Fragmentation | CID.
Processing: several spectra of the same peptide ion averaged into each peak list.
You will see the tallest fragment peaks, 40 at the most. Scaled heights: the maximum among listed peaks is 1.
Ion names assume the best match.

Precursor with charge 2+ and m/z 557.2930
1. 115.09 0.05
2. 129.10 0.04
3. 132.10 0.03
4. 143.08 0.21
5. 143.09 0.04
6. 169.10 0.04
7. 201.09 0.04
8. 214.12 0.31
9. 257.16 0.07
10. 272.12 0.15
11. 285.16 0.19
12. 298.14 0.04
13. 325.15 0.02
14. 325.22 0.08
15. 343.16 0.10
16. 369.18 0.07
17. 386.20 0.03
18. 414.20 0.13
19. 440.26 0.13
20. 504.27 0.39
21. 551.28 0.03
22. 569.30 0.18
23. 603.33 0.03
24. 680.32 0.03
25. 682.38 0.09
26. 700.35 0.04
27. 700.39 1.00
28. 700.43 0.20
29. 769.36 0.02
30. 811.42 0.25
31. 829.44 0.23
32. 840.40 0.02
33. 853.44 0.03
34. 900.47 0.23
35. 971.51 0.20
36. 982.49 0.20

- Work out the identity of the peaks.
  115.09 → a2
132.10 → y1
143.08 → b2
201.09 → internal AE
214.12 → b3
257.16 → a4
272.12 → internal AAE
285.16 → b4
298.14 → internal AEP
325.22 → internal PVK
343.16 → internal AAAE
369.18 → internal AAEP
386.20 → a5
414.20 → b5
440.26 → internal PVKD
504.27 → y4
569.30 → internal PVKDE
603.33 → y5
682.38 → y6-H2O
700.39 → y6
811.42 → y7-H2O
829.44 → y7
853.44 → b9
900.47 → y8
971.51 → y9
982.49 → b10

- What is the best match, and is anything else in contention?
  AAAAEPVKDEL - 0.99

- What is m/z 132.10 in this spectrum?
  m/z 132.10 is y1: the last residue (L), charge 1+.

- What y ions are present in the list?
  y1, y4, y5, y6, y7, y8 and y9.

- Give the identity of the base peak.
  It is y6 at m/z 700.39: the last 6 residues (PVKDEL), charge 1+.

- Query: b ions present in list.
  b2, b3, b4, b5, b9 and b10.